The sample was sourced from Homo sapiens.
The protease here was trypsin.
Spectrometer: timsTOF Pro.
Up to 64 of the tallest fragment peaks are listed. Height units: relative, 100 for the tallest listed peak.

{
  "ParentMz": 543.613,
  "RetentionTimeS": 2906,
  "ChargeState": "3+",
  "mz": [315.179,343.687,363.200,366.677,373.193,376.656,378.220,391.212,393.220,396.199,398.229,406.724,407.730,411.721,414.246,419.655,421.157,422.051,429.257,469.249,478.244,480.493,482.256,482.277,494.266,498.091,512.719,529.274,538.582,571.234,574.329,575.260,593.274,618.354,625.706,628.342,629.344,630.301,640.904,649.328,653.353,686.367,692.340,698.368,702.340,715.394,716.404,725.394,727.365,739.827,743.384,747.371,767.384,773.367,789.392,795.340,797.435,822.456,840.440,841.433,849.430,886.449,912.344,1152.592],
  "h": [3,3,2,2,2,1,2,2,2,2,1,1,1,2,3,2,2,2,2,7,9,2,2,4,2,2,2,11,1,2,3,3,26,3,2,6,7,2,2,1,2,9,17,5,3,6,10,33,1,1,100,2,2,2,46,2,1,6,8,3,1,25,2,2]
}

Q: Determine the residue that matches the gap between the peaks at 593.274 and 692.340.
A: A gap of 99.066 fits valine (V), residue mass 99.068.

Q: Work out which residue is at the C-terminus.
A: It is arginine (R).

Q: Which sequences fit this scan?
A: LRPDFGGPPVDVGM(ox)R
How sure: very strong, 99%

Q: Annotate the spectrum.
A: 315.179 is b5++; 343.687 is b6++; 411.721 is b8-H2O++; 414.246 is y4-CH4SO; 469.249 is b9++; 478.244 is y4; 482.277 is b4; 529.274 is y5-CH4SO; 575.260 is y5-H2O; 593.274 is y5; 628.342 is y6-CH4SO; 629.344 is b5; 686.367 is b6; 692.340 is y6; 715.394 is a7; 725.394 is y7-CH4SO; 743.384 is b7; 789.392 is y7; 822.456 is y8-CH4SO; 840.440 is b8; 886.449 is y8